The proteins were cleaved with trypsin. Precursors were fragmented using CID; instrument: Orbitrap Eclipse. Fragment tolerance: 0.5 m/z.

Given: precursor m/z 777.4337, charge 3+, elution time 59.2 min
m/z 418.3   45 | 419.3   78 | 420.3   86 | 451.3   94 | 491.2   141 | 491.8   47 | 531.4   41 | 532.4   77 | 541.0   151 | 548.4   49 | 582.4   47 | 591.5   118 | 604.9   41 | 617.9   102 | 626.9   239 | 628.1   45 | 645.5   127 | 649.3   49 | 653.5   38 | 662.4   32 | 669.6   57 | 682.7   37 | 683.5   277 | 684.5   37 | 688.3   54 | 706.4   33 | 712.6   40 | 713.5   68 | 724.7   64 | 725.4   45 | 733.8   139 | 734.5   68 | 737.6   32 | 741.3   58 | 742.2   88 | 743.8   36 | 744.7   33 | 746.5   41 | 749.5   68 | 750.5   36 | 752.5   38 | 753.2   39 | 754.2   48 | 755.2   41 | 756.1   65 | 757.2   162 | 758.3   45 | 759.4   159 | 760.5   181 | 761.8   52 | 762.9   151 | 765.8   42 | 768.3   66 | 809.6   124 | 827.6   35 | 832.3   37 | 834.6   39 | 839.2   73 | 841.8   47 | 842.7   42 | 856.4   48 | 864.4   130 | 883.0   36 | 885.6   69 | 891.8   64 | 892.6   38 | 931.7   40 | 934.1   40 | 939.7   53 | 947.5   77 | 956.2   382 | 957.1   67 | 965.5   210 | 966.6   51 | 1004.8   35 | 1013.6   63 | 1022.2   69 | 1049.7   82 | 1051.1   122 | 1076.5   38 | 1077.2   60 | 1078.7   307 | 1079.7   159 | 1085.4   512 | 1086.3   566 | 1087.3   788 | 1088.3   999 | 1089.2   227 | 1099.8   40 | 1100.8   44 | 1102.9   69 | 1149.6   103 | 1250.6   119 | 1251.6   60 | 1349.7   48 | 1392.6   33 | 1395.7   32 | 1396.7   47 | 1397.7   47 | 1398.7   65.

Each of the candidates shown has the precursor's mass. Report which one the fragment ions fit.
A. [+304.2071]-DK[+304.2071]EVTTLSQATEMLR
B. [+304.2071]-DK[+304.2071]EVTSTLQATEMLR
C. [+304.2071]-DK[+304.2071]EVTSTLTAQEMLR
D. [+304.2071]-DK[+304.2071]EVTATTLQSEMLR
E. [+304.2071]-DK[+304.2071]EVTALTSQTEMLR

Option: E; peptide: [+304.2071]-DK[+304.2071]EVTALTSQTEMLR. b and y ions matched to peaks: 17 for A, 17 for B, 16 for C, 15 for D and 20 for E.

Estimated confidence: near certain
Matched peaks:
m/z 419.3: y3
m/z 649.3: y5
m/z 864.4: y7
m/z 965.5: y8
m/z 1149.6: y10
m/z 1250.6: y11
m/z 1349.7: y12
m/z 956.2: y14^2
m/z 420.3: b1
m/z 491.2: b3^2
m/z 541.0: b4^2
m/z 591.5: b5^2
m/z 626.9: b6^2
m/z 683.5: b7^2
m/z 733.8: b8^2
m/z 759.4: y6-H2O
m/z 834.6: b2-H2O
m/z 1078.7: b14^2 or y9
m/z 966.6: y8+i
m/z 1251.6: y11+i